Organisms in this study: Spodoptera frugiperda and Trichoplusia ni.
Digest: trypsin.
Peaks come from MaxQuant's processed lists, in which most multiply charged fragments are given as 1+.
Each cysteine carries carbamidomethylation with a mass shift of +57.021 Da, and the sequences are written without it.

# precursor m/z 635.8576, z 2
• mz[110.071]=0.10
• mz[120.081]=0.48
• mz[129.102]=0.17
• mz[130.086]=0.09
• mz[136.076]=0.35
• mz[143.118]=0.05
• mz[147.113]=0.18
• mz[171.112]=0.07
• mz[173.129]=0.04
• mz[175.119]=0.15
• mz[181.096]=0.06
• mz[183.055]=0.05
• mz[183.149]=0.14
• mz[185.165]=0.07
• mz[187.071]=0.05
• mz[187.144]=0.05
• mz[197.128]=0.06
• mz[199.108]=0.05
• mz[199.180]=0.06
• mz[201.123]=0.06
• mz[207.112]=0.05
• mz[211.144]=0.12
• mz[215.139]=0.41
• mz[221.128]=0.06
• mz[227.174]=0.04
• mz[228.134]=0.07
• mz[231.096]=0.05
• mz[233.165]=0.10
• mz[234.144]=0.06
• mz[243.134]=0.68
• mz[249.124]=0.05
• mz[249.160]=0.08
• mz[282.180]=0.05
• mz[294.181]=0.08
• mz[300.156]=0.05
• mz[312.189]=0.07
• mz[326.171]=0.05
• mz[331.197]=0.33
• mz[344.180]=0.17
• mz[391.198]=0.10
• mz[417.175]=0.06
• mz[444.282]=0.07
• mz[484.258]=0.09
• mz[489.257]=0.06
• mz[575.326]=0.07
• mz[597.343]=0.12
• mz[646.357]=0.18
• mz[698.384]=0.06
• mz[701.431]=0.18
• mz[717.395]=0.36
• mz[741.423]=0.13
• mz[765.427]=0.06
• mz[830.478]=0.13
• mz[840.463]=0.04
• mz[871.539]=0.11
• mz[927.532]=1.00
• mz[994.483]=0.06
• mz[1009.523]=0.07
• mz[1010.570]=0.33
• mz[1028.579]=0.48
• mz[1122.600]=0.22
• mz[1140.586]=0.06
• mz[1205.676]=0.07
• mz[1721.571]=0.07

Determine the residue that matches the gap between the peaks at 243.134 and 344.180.
The peaks are 101.046 apart, matching threonine (T) with residue mass 101.048.

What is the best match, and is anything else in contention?
LETPLAAMLPSK (0.99)

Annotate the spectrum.
y9+ = 927.53, b2+ = 243.13, y10+ = 1028.58, a2+ = 215.14, y7+ = 717.40, y10-H2O+ = 1010.57, y3+ = 331.20, y6+ = 646.36, y1+ = 147.11, y1-H2O+ = 129.10, b3+ = 344.18, int(PL-CO) = 183.15, y8+ = 830.48, int(PLAAML) = 597.34, int(PL) = 211.14, int(PLAAM) = 484.26, y1-NH3+ = 130.09, int(TPL-H2O) = 294.18, int(TP-CO) = 171.11, int(TPL) = 312.19, y4+ = 444.28, y5+ = 575.33, y11-NH3+ = 1140.59, y2+ = 234.14, int(TP-H2O) = 181.10, int(TP) = 199.11, int(PLA) = 282.18, b3-H2O+ = 326.17, int(ET) = 231.10

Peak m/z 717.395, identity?
It is y7+ at m/z 717.395: the last 7 residues (AAMLPSK), charge 1+.

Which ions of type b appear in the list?
b2 and b3.

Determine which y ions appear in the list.
y1, y2, y3, y4, y5, y6, y7, y8, y9 and y10.

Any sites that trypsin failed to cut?
Missed cleavages: none.